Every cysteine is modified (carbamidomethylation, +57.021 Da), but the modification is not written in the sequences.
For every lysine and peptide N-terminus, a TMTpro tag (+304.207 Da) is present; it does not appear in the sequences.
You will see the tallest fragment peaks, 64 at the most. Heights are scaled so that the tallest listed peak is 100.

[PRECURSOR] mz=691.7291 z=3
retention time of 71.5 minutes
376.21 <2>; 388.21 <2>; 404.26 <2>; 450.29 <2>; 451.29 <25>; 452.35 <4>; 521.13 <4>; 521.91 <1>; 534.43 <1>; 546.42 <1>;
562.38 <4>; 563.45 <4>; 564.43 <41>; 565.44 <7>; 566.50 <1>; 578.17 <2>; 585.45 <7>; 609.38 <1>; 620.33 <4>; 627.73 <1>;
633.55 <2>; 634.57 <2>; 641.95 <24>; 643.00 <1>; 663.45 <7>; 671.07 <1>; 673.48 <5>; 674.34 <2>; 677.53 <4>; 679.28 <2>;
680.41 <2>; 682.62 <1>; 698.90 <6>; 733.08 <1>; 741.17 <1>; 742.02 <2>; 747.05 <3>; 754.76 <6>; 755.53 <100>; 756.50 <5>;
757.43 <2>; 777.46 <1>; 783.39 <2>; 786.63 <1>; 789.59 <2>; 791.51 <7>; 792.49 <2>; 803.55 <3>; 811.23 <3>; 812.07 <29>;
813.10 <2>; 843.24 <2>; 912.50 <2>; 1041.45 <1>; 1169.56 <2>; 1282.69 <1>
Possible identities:
1. DTVYEEQINILK: secure, 99%
Modified residues: only the fixed ones; Precursor mass error: +0.2 ppm; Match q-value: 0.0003; Source protein: Unconventional myosin-Vb (MYO5B, Q9ULV0); Protein's organism: Homo sapiens; Order taken from the database: D1-V3, Y4-E5
Fragment ions: 451.29 -> y1, 564.43 -> y2, 677.53 -> y3, 791.51 -> y4, 620.33 -> b3, 912.50 -> b5, 1041.45 -> b6, 1169.56 -> b7, 585.45 -> b7 2+, 641.95 -> b8 2+, 698.90 -> b9 2+, 755.53 -> b10 2+, 812.07 -> b11 2+, 452.35 -> y1 iso1, 565.44 -> y2 iso1, 792.49 -> y4 iso1

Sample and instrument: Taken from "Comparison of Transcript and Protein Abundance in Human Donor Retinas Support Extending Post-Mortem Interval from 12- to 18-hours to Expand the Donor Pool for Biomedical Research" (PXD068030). The biological source of the sample is Homo sapiens. The sample: material: retina (macular punch inferior to fovea); mixed in multiplex: post-mortem interval 12 h and 18 h, 7 donors; fraction: high pH fraction 23% acetonitrile. The proteins had been digested by trypsin. Acquisition details: instrument Orbitrap Eclipse, fragmentation CID. Fragment masses are of low resolution, good to about 0.5 m/z.